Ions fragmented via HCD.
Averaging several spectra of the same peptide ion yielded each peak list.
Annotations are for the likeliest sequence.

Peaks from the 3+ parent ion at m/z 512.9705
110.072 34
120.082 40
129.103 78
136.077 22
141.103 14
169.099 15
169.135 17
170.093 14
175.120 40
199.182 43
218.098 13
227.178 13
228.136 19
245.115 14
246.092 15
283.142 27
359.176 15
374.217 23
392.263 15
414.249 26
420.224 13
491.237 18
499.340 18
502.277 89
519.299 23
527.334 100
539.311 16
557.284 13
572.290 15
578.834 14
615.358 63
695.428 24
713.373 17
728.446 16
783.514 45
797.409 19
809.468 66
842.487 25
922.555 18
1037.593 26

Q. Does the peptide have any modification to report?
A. No.

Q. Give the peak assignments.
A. {"175.120": "y1", "374.217": "y3", "502.277": "y4", "615.358": "y5", "728.446": "y6", "842.487": "y7", "414.249": "b4", "527.334": "b5", "695.428": "b7", "809.468": "b8", "922.555": "b9", "499.340": "a5", "141.103": "int PA-CO", "169.099": "int PA", "199.182": "int LI-CO", "227.178": "int LI", "228.136": "int NL", "283.142": "int PAN"}

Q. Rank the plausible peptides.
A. RSAVLPANLIQAQR (99%)

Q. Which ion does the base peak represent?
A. m/z 527.334 is due to b5, that is, the first 5 residues (RSAVL), charge 1+.

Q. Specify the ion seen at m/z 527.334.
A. The ion at m/z 527.334 is b5, corresponding to the first 5 residues (RSAVL), charge 1+.